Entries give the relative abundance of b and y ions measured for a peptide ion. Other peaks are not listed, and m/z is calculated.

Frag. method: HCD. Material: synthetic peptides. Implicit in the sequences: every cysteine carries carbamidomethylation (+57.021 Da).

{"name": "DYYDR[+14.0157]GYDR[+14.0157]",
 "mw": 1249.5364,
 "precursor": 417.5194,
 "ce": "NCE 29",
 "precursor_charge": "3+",
 "ms2": {"189.135": [14, "y1"], "279.098": [2, "b2"], "304.162": [2, "y2"], "347.685": [17, "y5^2"], "405.199": [24, "y6^2"], "467.225": [1, "y3"], "486.730": [100, "y7^2"], "524.246": [8, "y4"], "568.262": [5, "y8^2"], "784.326": [7, "b6"]}}

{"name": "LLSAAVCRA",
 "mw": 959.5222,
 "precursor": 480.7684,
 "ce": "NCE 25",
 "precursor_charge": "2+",
 "ms2": {"227.175": [27, "b2"], "314.207": [5, "b3"], "367.684": [3, "y7^2"], "385.245": [1, "b4"], "406.187": [7, "y3"], "424.226": [2, "y8^2"], "456.282": [2, "b5"], "505.255": [13, "y4"], "576.292": [19, "y5"], "647.329": [12, "y6"], "734.361": [100, "y7"], "847.445": [6, "y8"]}}

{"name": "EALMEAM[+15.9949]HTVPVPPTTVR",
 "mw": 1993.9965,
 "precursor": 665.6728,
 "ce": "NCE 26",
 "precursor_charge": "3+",
 "ms2": {"201.087": [17, "b2"], "314.171": [10, "b3"], "335.698": [100, "y6^2"], "433.758": [17, "y8^2"], "515.720": [5, "b9^2"], "565.254": [5, "b10^2"], "573.336": [15, "y5"], "670.388": [98, "y6"], "711.382": [2, "y13^2"], "769.457": [5, "y7"], "775.903": [10, "y14^2"], "841.424": [24, "y15^2"], "866.509": [88, "y8"], "897.966": [17, "y16^2"], "1129.502": [22, "b10"], "1325.623": [7, "b12"]}}

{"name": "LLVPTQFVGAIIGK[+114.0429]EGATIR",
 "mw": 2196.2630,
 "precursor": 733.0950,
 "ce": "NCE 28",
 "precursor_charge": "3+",
 "ms2": {"175.119": [2, "y1"], "227.175": [61, "b2"], "288.203": [1, "y2"], "326.244": [12, "b3"], "389.251": [3, "y3"], "444.749": [2, "y7^2"], "460.288": [1, "y4"], "473.259": [6, "y8^2"], "517.309": [7, "y5"], "529.801": [5, "y9^2"], "586.343": [2, "y10^2"], "646.352": [8, "y6"], "650.373": [3, "y12^2"], "699.907": [2, "y13^2"], "773.441": [4, "y14^2"], "837.470": [5, "y15^2"], "869.499": [1, "b16^2"], "887.994": [4, "y16^2"], "888.490": [7, "y7"], "936.521": [100, "y17^2"], "945.511": [18, "y8"], "986.055": [18, "y18^2"], "1026.598": [3, "b10"], "1058.595": [11, "y9"], "1139.682": [1, "b11"], "1171.679": [4, "y10"], "1242.716": [1, "y11"], "1299.738": [10, "y12"], "1398.806": [3, "y13"], "1545.875": [2, "y14"]}}

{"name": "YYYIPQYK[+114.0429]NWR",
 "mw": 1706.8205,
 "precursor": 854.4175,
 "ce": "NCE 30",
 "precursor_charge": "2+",
 "ms2": {"175.119": [1, "y1"], "327.134": [55, "b2"], "475.241": [2, "y3"], "490.197": [32, "b3"], "553.281": [27, "y7^2"], "603.281": [5, "b4"], "609.823": [3, "y8^2"], "717.379": [3, "y4"], "880.442": [6, "y5"], "1008.501": [3, "y6"], "1105.554": [100, "y7"], "1218.638": [7, "y8"], "1381.701": [6, "y9"]}}

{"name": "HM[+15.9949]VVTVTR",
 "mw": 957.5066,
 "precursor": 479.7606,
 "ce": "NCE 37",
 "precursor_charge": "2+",
 "ms2": {"175.119": [31, "y1"], "276.167": [4, "y2"], "285.102": [21, "b2"], "375.235": [3, "y3"], "384.170": [3, "b3"], "476.283": [19, "y4"], "483.238": [1, "b4"], "575.351": [45, "y5"], "674.420": [100, "y6"], "683.354": [3, "b6"], "821.455": [10, "y7"]}}

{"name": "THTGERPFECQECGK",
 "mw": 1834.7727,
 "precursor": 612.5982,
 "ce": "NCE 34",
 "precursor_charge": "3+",
 "ms2": {"147.113": [23, "y1"], "204.134": [29, "y2"], "239.114": [97, "b2"], "340.162": [9, "b3"], "364.165": [34, "y3"], "493.208": [8, "y4"], "655.784": [4, "y10^2"], "672.294": [3, "b11^2"], "748.816": [35, "y12^2"], "781.297": [8, "y6"], "799.340": [100, "y13^2"], "867.870": [4, "y14^2"], "1154.460": [12, "y9"]}}

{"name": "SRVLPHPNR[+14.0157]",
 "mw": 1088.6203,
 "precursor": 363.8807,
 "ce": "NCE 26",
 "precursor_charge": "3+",
 "ms2": {"172.108": [1, "b3^2"], "189.135": [9, "y1"], "200.619": [18, "y3^2"], "228.650": [4, "b4^2"], "244.140": [3, "b2"], "269.148": [2, "y4^2"], "277.176": [10, "b5^2"], "303.178": [7, "y2"], "317.675": [5, "y5^2"], "343.209": [7, "b3"], "345.706": [13, "b6^2"], "400.230": [100, "y3"], "423.751": [1, "y7^2"], "456.293": [61, "b4"], "537.289": [6, "y4"], "553.346": [20, "b5"], "634.342": [3, "y5"], "690.405": [8, "b6"]}}